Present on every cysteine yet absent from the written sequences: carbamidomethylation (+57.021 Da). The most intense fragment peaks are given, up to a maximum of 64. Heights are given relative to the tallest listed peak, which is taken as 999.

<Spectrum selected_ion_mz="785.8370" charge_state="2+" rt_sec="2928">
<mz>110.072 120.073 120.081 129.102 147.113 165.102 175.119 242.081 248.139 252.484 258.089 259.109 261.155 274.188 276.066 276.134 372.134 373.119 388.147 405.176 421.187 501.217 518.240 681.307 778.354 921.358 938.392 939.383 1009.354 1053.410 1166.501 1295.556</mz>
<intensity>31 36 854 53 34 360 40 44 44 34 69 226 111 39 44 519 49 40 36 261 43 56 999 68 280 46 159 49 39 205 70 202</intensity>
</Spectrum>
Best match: FQEIDCPYPCNK
Est. probability: 0.99
Could also be: -
Mods: only the fixed ones
Elemental formula: C68H99N17O22S2
Precursor mass error: +0.2 ppm
Intensity explained: 87%
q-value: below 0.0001
Protein: Pectin acetylesterase (A0A3Q7HJU0)
Position in protein: 495-506
Protein's organism: Solanum lycopersicum
Precursor neutral mass: 1569.659 Da
Stretches of unproven order: F1-Q2
Assignments:
120.081,Imm-F
129.102,y1-H2O
147.113,y1
248.139,a2
258.089,internal CP
259.109,b2-NH3
261.155,y2
276.066,internal DC
276.134,b2
372.134,internal PCN
373.119,internal DCP
388.147,b3-NH3
405.176,b3
421.187,y3
501.217,y4-NH3
518.240,y4
681.307,y5
778.354,y6
921.358,y7-NH3
938.392,y7
1053.410,y8
1166.501,y9
1295.556,y10

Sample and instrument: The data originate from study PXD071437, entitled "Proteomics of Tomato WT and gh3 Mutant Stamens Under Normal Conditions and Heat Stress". This one is from Solanum lycopersicum. Proteomes of tomato Micro-Tom wild type and gh3 mutant stamens are compared. Stamens from 10 mm buds were sampled under normal conditions and after 5 days of heat stress. The design tests genotype and heat effects. Protein digestion was performed with trypsin. For these measurements the instrument was Q Exactive.